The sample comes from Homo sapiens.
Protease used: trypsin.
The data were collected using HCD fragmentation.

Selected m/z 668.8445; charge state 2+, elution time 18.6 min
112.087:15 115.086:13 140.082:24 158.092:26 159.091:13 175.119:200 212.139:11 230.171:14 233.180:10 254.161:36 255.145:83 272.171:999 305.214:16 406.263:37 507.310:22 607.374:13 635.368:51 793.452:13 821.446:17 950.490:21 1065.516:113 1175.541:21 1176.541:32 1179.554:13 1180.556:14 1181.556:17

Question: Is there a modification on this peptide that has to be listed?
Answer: Yes. To be listed: a TMTpro tag on the N-terminus.

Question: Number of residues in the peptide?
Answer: A total of 8 residues.

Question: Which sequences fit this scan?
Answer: {"[+304.2071]-TTQWEDPR": 0.99}

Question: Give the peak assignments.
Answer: 272.171 is y2, 175.119 is y1, 1065.516 is b6, 255.145 is y2-NH3, 635.368 is b3, 406.263 is b1, 254.161 is y2-H2O, 158.092 is y1-NH3, 507.310 is b2, 950.490 is b5, 821.446 is b4, 305.214 is tag ion, 112.087 is R-NH3 immonium, 607.374 is a3, 793.452 is a4, 159.091 is W immonium

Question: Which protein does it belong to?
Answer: NEDD4-like E3 ubiquitin-protein ligase WWP1 (WWP1, Q9H0M0), residues 481 to 488; the same sequence is also encoded elsewhere (other genes: 1).

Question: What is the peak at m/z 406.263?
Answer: m/z 406.263 is assigned as b1, that is, the first residue (T), charge 1+.

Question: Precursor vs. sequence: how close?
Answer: Using the theoretical m/z of 668.8445, one obtains an error of +0.1 ppm.